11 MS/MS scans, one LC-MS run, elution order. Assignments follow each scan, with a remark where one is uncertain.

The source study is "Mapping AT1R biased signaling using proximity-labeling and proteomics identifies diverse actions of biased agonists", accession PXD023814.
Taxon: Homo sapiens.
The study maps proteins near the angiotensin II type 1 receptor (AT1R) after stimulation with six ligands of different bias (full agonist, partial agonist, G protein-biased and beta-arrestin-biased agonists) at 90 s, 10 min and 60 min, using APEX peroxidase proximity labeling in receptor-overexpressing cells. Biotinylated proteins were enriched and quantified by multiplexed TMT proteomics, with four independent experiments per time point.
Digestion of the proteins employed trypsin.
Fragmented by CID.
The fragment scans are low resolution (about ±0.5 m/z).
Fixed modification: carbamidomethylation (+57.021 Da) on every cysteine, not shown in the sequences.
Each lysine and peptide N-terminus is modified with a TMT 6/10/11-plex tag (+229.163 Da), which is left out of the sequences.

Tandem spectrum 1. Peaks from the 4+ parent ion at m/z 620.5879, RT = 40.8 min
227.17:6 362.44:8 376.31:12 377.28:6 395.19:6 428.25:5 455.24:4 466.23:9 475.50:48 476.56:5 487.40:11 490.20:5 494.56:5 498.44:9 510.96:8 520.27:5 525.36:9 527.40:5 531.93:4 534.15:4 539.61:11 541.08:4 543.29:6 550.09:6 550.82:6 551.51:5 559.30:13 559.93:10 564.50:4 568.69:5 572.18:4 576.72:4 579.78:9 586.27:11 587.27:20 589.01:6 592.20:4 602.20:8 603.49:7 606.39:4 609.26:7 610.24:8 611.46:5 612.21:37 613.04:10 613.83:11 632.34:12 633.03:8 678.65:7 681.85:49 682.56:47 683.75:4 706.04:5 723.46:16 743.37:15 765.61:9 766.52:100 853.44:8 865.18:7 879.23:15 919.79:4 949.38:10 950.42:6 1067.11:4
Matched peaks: y4 428.25, y5 525.36, y7 723.46, y9 949.38, y9++ 475.50, y11++ 559.30, b10++ 632.34, b11++ 681.85, b15++ 879.23, y9 13C 950.42
Best hit: AMPAEHVAVQVPAPEPTPGPVR [85%]
Explained intensity: 25% | From protein: Probable ATP-dependent RNA helicase DDX20 (DDX20, Q9UHI6) | Species: Homo sapiens | Observed mass: 2478.322 Da | Specificity: one end was not made by the enzyme | Residues whose order the peaks leave open: A1-Q10, P12-A13, P14-E15, P16-T17, G19-R22

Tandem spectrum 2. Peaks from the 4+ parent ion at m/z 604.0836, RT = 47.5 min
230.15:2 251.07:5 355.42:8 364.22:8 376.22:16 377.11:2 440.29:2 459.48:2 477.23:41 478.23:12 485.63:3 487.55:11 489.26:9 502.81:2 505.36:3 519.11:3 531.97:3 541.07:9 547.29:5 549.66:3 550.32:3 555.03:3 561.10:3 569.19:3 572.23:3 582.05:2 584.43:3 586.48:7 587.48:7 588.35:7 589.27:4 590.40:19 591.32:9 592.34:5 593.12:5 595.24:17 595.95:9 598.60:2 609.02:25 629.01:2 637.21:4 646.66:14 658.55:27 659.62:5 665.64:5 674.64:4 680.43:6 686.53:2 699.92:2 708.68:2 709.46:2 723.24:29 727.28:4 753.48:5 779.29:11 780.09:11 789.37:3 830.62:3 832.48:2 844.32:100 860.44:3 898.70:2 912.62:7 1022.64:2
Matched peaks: y1 376.22, y2 477.23, y3 590.40, y4++ 364.22, b4 584.43, b10++ 658.55, b11++ 723.24, b12++ 779.29, b13++ 844.32, b14++ 912.62, b14+++ 609.02, b15+++ 646.66, y4-H2O 709.46, y1 13C 377.11, y2 13C 478.23, y3 13C 591.32
Best hit: SVAPSFRPEDELEHLTK [99%]
Explained intensity: 60% | From protein: Lipoma-preferred partner (LPP, Q93052) | Species: Homo sapiens | Observed mass: 2412.305 Da | Specificity: one end was not made by the enzyme | Residues whose order the peaks leave open: S1-P4, S5-D10

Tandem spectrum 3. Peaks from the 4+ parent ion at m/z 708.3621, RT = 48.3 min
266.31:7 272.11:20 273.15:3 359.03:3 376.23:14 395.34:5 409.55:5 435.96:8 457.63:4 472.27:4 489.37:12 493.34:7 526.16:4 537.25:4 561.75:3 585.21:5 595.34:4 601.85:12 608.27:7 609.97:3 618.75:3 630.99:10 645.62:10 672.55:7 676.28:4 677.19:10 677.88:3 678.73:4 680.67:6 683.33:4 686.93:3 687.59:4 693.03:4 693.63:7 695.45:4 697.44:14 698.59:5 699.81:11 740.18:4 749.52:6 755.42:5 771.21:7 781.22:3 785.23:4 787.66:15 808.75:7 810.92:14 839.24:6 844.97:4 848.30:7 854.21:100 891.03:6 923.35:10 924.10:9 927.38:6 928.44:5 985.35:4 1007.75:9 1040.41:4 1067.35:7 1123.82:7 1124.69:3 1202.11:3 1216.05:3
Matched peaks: no ion series assigned
Best hit: none found
Observed mass: 2829.419 Da

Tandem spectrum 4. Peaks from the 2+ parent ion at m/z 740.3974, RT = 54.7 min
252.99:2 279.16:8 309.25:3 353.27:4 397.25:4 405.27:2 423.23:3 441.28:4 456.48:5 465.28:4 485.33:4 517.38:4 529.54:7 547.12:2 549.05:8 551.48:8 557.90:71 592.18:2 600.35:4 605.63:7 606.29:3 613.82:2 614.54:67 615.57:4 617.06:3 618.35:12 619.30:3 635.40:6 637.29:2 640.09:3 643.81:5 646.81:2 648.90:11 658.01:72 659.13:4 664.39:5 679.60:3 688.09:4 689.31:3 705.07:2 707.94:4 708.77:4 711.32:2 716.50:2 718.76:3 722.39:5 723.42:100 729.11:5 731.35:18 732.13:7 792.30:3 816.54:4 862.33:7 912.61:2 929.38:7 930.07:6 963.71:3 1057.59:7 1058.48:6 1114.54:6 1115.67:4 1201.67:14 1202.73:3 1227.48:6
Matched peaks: y2 252.99, y4 423.23, y6 664.39, y8 862.33, b3 517.38, b4 618.35, b6 816.54, b7 929.38, b8 1057.59, b9 1114.54, y4-H2O 405.27, b4-H2O 600.35, precursor-H2O++ 731.35, b4 13C 619.30, b8 13C 1058.48, b9 13C 1115.67
Best hit: ASETPTLQGLSF [90%]
Explained intensity: 16% | From protein: ATP-binding cassette sub-family C member 4 (ABCC4, O15439) | Species: Homo sapiens | Observed mass: 1478.780 Da | Specificity: one end was not made by the enzyme | Residues whose order the peaks leave open: A1-E3, P5-T6, S11-F12

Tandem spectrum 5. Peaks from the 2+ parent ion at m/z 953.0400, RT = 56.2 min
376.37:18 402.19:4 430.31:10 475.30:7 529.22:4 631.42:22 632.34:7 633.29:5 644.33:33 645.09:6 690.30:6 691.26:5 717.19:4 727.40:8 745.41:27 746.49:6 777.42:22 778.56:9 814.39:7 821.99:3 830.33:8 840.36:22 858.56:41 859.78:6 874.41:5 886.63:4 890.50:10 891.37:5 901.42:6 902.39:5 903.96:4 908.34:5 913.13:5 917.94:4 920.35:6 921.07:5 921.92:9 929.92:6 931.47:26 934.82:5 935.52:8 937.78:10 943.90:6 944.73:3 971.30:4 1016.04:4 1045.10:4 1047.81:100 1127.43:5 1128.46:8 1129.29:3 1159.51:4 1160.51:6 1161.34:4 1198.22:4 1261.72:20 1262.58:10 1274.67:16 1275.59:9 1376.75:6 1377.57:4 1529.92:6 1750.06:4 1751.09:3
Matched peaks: y1 376.37, y2 475.30, y4 631.42, y5 746.49, y8 1047.81, y10 1261.72, y11 1376.75, b2 430.31, b3 529.22, b4 644.33, b5 745.41, b6 858.56, b9 1159.51, b10 1274.67, b13 1529.92, b5-H2O 727.40, b6-H2O 840.36, a2 402.19, y4 13C 632.34, y10 13C 1262.58, b10 13C 1275.59, y11 13C 1377.57
Best hit: AEVN[+0.9840]TIPGFDGVVK [99%]
Explained intensity: 59% | From protein: Propionyl-CoA carboxylase alpha chain, mitochondrial (PCCA, P05165) | Species: Homo sapiens | Observed mass: 1904.065 Da | Residues whose order the peaks leave open: A1-E2, P7-F9, G11-V12

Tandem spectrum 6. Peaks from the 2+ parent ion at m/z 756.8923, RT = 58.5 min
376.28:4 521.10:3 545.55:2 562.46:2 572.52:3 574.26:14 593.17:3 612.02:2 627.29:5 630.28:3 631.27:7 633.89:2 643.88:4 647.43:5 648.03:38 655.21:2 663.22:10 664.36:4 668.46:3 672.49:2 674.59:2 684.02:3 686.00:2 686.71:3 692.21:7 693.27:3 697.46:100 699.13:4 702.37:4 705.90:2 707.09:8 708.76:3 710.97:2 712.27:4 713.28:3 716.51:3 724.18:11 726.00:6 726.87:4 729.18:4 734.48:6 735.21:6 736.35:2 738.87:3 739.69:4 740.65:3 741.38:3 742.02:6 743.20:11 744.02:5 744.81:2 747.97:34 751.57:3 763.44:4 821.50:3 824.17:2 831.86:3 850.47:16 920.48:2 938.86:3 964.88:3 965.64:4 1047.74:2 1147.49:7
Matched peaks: y6 663.22, y9 920.48, b3 593.17, b4 692.21, b5 763.44, b6 850.47, b9 1147.49, precursor-H2O++ 747.97, b4 13C 693.27
Best hit: DFTVASPAEFVT [75%]
Observed mass: 1511.770 Da

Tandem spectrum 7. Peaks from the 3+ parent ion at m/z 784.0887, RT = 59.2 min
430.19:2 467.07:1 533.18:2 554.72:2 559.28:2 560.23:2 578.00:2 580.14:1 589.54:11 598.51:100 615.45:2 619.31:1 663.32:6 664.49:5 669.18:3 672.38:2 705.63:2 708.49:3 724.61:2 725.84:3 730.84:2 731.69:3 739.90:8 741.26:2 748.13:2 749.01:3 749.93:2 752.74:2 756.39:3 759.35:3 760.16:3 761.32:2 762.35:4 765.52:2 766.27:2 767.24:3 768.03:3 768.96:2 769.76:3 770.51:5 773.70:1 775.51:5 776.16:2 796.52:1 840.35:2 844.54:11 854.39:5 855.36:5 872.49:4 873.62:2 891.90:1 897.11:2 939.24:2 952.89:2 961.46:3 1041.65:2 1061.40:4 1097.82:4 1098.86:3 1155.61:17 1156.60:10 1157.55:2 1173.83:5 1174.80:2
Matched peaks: no ion series assigned
Best hit: unknown
Observed mass: 2349.244 Da

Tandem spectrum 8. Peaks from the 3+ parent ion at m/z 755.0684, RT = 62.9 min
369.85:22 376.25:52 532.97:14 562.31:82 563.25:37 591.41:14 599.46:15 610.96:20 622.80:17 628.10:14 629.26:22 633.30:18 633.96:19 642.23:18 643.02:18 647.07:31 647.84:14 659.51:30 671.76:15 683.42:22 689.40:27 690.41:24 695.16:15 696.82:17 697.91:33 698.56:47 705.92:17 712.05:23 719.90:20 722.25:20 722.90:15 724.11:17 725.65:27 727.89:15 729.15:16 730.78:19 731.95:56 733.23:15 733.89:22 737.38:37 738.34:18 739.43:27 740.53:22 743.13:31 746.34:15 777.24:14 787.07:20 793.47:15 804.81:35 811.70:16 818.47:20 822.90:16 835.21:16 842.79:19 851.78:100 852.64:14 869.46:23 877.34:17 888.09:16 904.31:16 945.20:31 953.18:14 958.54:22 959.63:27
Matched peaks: no ion series assigned
Best hit: no peptide assigned
Observed mass: 2262.183 Da

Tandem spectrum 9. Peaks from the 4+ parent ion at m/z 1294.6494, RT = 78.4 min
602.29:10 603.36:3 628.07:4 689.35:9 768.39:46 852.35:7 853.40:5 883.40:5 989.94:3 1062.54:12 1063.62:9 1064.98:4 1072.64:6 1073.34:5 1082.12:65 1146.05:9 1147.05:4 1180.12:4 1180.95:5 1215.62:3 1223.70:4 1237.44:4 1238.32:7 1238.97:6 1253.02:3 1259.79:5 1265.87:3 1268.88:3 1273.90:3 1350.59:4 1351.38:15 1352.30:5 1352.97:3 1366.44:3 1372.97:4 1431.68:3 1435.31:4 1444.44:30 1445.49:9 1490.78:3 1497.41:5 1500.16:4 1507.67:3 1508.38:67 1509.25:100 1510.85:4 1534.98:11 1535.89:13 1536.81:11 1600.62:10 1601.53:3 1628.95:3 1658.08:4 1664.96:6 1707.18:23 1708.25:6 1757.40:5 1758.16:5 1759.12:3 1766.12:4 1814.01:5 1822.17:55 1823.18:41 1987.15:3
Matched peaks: no ion series assigned
Best hit: unassigned
Observed mass: 5174.568 Da

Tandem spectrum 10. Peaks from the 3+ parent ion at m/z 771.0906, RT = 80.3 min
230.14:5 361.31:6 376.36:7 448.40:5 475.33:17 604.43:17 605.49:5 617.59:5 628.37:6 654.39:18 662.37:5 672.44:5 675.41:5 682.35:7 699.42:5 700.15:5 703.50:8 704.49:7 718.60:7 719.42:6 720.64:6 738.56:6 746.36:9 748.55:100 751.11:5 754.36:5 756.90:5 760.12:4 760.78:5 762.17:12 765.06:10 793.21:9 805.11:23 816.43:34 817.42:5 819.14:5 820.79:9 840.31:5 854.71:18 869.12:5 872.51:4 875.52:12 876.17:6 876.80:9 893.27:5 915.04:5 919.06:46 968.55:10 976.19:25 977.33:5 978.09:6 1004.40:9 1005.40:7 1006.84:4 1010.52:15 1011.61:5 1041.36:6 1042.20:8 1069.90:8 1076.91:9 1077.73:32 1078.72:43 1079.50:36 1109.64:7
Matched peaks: y1 376.36, y2 475.33, y3 604.43, y4 703.50, y5 816.43, y7 1010.52, y8 1109.64, y10++ 654.39, y13++ 819.14, y14++ 876.17, y16++ 976.19, b1 361.31, b2 448.40, b4 675.41, b5 746.36, b6 875.52, b7 1004.40, b12++ 748.55, b13++ 805.11, b14++ 854.71, b15++ 919.06, b16++ 968.55, precursor-H2O+++ 765.06, y3 13C 605.49, y5 13C 817.42, b7 13C 1005.40, y7 13C 1011.61
Best hit: MSINAEEVVVGDLVEVK + a sodium ion in place of a proton (+21.982 Da) (site open) [90%]
From protein: Sodium/potassium-transporting ATPase subunit alpha-1 (ATP1A1, P05023) | Species: Homo sapiens | Observed mass: 2310.250 Da

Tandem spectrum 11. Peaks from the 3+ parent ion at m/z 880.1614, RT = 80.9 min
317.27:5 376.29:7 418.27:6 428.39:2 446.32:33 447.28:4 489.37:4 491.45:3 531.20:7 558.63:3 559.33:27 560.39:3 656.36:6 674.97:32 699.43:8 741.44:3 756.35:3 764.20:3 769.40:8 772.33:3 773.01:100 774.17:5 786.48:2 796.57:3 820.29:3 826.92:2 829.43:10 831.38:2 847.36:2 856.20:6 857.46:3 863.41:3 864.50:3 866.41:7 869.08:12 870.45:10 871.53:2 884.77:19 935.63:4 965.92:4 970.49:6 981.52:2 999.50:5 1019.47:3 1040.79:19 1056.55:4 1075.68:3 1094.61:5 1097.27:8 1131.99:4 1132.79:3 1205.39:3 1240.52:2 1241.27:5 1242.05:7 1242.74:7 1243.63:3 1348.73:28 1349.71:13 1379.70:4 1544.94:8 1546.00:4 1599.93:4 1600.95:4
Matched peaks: y1 376.29, y2 489.37, y4 699.43, y6 870.45, y7 999.50, y10 1348.73, y10++ 674.97, y12 1544.94, y12++ 773.01, y13++ 829.43, y15++ 935.63, y17++ 1040.79, y18++ 1097.27, b1 317.27, b2 446.32, b3 559.33, b4 656.36, b5 769.40, b8 1094.61, b16++ 970.49, b18++ 1075.68, y5-NH3 796.57, y14-H2O++ 869.08, b6-H2O 866.41, a2 418.27, b14++ or b6 884.77, b2 13C 447.28, b3 13C 560.39, y6 13C 871.53, y10 13C 1349.71, y12 13C 1546.00
Best hit: SELPLDPLPVPTEEGNPLLK with a sodium ion in place of a proton (+21.982 Da); the site is not settled [90%]
From protein: Neutral amino acid transporter B(0) (SLC1A5, Q15758) | Species: Homo sapiens | Observed mass: 2637.462 Da